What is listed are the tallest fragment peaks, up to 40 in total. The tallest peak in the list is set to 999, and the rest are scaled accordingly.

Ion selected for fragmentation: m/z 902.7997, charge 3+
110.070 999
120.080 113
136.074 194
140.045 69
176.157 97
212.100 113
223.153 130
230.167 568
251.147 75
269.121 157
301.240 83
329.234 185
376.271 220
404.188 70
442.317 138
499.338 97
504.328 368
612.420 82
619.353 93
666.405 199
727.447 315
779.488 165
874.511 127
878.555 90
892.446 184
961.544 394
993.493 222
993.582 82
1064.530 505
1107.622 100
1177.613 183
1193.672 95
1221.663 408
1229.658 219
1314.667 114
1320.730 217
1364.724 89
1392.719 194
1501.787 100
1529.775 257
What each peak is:
y1 +K[TMT6plex]: 376.27
y2 +Q: 504.33
y3 +D: 619.35
y6 +GSE: 892.45
y7 +T: 993.49
y8 +A: 1064.53
y9 +I: 1177.61
y10 +H: 1314.67
b1 +[TMT6plex]-V: 329.23
b2 +L: 442.32
b3 +G: 499.34
b4 +I: 612.42
b5 +D: 727.45
b6 +F: 874.51
b7 +S: 961.54
b10 +PNG: 1229.66
b11 +Y: 1392.72
b12 +H: 1529.78
a1: 301.24
a11: 1364.72
a12: 1501.79
int. PN: 212.10
int. HI-CO: 223.15
int. HI: 251.15
int. PNG: 269.12
imm. H: 110.07
imm. F: 120.08
imm. Y: 136.07
tag ion: 230.17
ID: [TMT6plex]-VLGIDFSPNGYHIATGSEDQK[TMT6plex] [0.90]
Monoisotopic mass: 2705.4066 Da
Mass error: -10.8 ppm
Matched intensity: 80%
Backbone bonds with an ion: 16 of 20
Order taken from the database: P8-G10, G16-E18

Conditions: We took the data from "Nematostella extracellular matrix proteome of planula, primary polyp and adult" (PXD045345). The biological material was derived from Nematostella vectensis. Recorded for this sample: material: decellularized mesoglea (extracellular matrix). The digest was prepared with trypsin. Data acquired on Q Exactive.